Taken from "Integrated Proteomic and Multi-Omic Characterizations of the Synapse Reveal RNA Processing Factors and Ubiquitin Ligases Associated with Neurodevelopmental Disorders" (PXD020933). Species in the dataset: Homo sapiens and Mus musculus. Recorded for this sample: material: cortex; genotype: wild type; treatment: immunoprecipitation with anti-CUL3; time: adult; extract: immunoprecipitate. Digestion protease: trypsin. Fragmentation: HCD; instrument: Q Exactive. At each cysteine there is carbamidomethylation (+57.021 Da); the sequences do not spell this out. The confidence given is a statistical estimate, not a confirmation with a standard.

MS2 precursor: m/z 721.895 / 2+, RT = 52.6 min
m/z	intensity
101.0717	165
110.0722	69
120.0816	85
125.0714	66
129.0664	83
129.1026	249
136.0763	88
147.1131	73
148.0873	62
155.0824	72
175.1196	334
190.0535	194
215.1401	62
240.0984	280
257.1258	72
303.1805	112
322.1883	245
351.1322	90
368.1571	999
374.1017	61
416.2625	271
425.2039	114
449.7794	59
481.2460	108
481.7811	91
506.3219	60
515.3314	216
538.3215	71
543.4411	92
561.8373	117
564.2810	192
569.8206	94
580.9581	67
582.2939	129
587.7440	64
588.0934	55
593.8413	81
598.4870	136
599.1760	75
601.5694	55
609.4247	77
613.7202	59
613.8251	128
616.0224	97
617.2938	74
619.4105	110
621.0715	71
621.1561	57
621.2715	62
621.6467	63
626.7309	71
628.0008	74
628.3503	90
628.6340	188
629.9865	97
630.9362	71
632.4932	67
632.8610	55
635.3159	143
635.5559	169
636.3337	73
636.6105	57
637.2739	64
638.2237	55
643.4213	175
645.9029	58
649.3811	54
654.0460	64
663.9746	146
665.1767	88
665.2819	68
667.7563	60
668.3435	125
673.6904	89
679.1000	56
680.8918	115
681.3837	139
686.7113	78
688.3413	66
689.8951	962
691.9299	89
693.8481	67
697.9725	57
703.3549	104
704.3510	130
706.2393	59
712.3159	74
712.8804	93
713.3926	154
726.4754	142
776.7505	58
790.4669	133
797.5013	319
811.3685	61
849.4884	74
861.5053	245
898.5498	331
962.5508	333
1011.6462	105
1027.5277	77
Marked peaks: immonium Q = 101.0717, y1 = 175.1196, b2 = 240.0984, y2 = 303.1805, b3-NH3 = 351.1322, b3 = 368.1571, y3 = 416.2625, y8-CH4SO 2+ = 449.7794, b4 = 481.2460, y8 2+ = 481.7811, y9-CH4SO 2+ = 506.3219, y4 = 515.3314, y9 2+ = 538.3215, b5-H2O = 564.2810, b5 = 582.2939, y10-NH3 2+ = 593.8413, b6-H2O = 635.3159, y5 = 643.4213, precursor-CH4SO 2+ = 689.8951, precursor-H2O 2+ = 712.8804, precursor-NH3 2+ = 713.3926, y6 = 790.4669, y7-CH4SO = 797.5013, y7 = 861.5053, y8-CH4SO = 898.5498, y8 = 962.5508, b9 = 1027.5277
Sequence: (pyro)-QQQLTAM(ox)KVIQR (50%) or (pyro)-QQQLTAM(ox)KVLQR (50%)
The I/L forms fit the peaks equally well.